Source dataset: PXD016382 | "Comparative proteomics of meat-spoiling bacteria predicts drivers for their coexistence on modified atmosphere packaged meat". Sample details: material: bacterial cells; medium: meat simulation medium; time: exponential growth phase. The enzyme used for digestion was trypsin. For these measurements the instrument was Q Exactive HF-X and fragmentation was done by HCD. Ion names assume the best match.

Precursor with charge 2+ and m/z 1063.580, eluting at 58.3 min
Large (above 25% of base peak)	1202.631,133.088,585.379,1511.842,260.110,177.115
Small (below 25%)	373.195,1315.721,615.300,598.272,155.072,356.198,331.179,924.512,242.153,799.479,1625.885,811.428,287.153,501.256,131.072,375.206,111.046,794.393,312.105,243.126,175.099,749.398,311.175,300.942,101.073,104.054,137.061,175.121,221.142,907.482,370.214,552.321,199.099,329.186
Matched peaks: y1 at 175.12, y5 at 585.38, y11 at 1202.63, y12 at 1315.72, y14 at 1511.84, y15 at 1625.89, b2 at 260.11, b3 at 373.20, b4 at 501.26, b5 at 615.30, b7 at 811.43, b8 at 924.51, b5-NH3 at 598.27, b7-NH3 at 794.39, b8-NH3 at 907.48, int(QI) at 242.15, int(NPV) at 311.18, int(IQN) at 356.20, int(QIQ) at 370.21, Imm-Q at 101.07, Imm-M at 104.05
Peptide call: MQIQNPVLPGFNSDPSIIR [high, 90%]
Modified residues: none; Monoisotopic mass: 2125.0990 Da; Intensity explained: 63%; Bond coverage: 8 of 18; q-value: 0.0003; Residues the ladder does not order: M1-Q2, P6-V7, P9-D14, P15-I18